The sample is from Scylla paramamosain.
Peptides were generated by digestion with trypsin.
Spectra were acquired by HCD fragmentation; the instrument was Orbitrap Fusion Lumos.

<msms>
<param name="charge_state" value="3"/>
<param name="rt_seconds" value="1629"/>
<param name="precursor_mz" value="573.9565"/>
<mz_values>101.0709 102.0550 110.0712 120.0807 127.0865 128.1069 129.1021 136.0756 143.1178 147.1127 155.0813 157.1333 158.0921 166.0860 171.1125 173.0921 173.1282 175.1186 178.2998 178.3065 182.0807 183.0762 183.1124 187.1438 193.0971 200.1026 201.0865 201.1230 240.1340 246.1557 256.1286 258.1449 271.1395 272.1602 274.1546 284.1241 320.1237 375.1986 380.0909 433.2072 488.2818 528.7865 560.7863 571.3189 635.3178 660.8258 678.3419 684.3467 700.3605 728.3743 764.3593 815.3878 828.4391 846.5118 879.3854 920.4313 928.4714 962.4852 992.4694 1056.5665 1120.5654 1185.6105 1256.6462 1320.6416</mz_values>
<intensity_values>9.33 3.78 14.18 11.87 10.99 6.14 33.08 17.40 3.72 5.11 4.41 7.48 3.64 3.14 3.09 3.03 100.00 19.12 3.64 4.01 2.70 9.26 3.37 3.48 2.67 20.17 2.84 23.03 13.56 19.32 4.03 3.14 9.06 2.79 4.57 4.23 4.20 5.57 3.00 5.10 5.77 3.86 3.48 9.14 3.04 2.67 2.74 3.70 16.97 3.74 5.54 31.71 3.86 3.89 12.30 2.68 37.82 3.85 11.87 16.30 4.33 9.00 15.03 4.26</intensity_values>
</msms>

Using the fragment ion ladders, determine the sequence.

The 3+ precursor at m/z 573.9565 corresponds to a neutral mass of 1718.848 Da.

y series | from C-terminus | start H2O + H+ (19.018):
y1 175.1186: +156.1008 = R
y2 246.1557: +71.0371 = A
y3 375.1986: +129.0429 = E
y4 488.2818: +113.0832 = L/I
y5 635.3178: +147.0360 = M(+15.99)
y6 764.3593: +129.0415 = E
y7 879.3854: +115.0261 = D
y8 992.4694: +113.0840 = L/I
y9 1120.5654: +128.0960 = K
y11 1320.6416: +200.0762 = possibly A + E
End of the y ladder to MH+: 399.21 = a gap, not read here

The b ladder begins at 1.007 (a proton) and is read from the N-terminus:
b2 201.1230: +200.1157 = possibly L/I + S, or T + V
b3 272.1602: +71.0372 = A

Joining the ladders at b 272.1602 and y 1320.6416: 128.06 = Q

Result: [200.1157 Da]AQ[200.0762 Da]KLDEM(ox)LEAR, incomplete where a mass is shown. Leu and Ile weigh the same, so both are written L.

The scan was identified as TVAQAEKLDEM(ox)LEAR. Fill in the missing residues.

Gap 200.1157 -> TV (200.116)
Gap 200.0762 -> AE (200.080)
Total: 1718.851 Da calculated, 1718.848 Da from the precursor.

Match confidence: firm
Fragment matches: 175.12 (y1), 246.16 (y2), 375.20 (y3), 488.28 (y4), 635.32 (y5), 764.36 (y6), 879.39 (y7), 992.47 (y8), 1120.57 (y9), 560.79 (y9^2+), 1320.64 (y11), 660.83 (y11^2+), 201.12 (b2), 272.16 (b3), 158.09 (y1-NH3), 571.32 (y5-CH4SO), 700.36 (y6-CH4SO), 815.39 (y7-CH4SO), 928.47 (y8-CH4SO), 1056.57 (y9-CH4SO), 528.79 (y9-CH4SO^2+), 1185.61 (y10-CH4SO), 1256.65 (y11-CH4SO), 183.11 (b2-H2O), 173.13 (a2), 271.14 (internal-AQA), 101.07 (imm Q), 102.06 (imm E)